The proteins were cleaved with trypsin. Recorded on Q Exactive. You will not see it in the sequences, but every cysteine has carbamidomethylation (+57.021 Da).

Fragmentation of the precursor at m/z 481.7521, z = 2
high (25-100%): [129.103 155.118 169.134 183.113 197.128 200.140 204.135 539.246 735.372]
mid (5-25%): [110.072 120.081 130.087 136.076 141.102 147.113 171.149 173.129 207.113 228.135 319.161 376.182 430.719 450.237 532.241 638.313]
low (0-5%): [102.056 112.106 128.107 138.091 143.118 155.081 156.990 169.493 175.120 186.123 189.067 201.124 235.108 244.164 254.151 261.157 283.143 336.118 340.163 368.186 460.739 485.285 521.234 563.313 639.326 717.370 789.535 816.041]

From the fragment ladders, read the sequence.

Neutral mass 961.490 Da (precursor m/z 481.7521, 2+).

The y ions, taken from the C-terminus, build up from water plus a proton (19.018):
y1 147.113: +128.095 = K
y2 204.135: +57.022 = G
y3 319.161: +115.026 = D
y4 376.182: +57.021 = G
y5 539.246: +163.064 = Y
y6 638.313: +99.067 = V
y7 735.372: +97.059 = P
The last y ion falls 227.12 short of MH+, which corresponds to a gap that may be A + R, or L/I + N, or Q + V (this step gives no order)

That gives [gap 227.12]PVYGDGK; these steps do not settle the rest.

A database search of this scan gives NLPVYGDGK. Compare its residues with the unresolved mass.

- NL: calculated 227.127, observed 227.12
The whole peptide comes to 961.487 Da, against 961.490 measured.

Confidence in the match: 99%
Fragment ions: 129.103 y1-H2O | 130.087 y1-NH3 | 136.076 immonium Y | 147.113 y1 | 169.134 int PV-CO | 186.123 y2-H2O | 197.128 int PV | 200.140 a2 | 204.135 y2 | 228.135 b2 | 319.161 y3 | 336.118 int YGD | 368.186 y7 2+ | 376.182 y4 | 521.234 y5-H2O | 532.241 int PVYGD | 539.246 y5 | 638.313 y6 | 735.372 y7